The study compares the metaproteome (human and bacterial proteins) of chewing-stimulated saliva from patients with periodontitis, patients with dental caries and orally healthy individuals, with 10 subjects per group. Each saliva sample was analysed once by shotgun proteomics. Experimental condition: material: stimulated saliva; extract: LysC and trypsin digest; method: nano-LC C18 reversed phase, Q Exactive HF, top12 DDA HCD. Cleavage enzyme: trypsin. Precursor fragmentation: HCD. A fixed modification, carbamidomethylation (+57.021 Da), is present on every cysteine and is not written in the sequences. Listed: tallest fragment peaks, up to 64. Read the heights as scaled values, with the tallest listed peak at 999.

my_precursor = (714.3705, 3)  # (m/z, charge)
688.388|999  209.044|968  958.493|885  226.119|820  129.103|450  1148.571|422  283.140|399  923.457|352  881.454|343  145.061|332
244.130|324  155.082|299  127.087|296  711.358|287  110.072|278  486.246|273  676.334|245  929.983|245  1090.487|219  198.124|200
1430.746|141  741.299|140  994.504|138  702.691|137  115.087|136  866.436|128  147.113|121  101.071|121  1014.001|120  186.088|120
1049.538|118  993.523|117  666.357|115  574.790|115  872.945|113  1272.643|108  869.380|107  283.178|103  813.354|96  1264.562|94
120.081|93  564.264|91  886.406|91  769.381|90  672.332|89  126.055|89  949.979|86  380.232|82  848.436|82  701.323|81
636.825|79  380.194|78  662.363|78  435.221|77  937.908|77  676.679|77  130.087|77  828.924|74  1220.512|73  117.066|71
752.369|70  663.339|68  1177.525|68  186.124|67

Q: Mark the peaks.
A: 958.493 = y19^2+, 226.119 = b2, 129.103 = y1-H2O, 1148.571 = y11, 283.140 = b3, 923.457 = y9, 881.454 = y17^2+, 244.130 = y2-NH3, 155.082 = int GP, 127.087 = int GP-CO, 711.358 = b7, 110.072 = imm H, 486.246 = int PPHPG, 929.983 = y18^2+, 198.124 = a2, 1430.746 = y14, 866.436 = y8, 147.113 = y1, 101.071 = imm Q, 1014.001 = y20-NH3^2+, 186.088 = int QG, 993.523 = b10, 574.790 = y11^2+, 872.945 = y17-NH3^2+, 283.178 = int PGK, 769.381 = y7, 672.332 = y6, 949.979 = y19-NH3^2+, 380.232 = int PGKP, 848.436 = y8-H2O, 380.194 = b4, 130.087 = y1-NH3, 186.124 = int GK

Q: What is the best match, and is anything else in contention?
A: PQGPPPHPGKPQGPPPQEGNK - very strong

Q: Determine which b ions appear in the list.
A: b2, b3, b4, b7 and b10.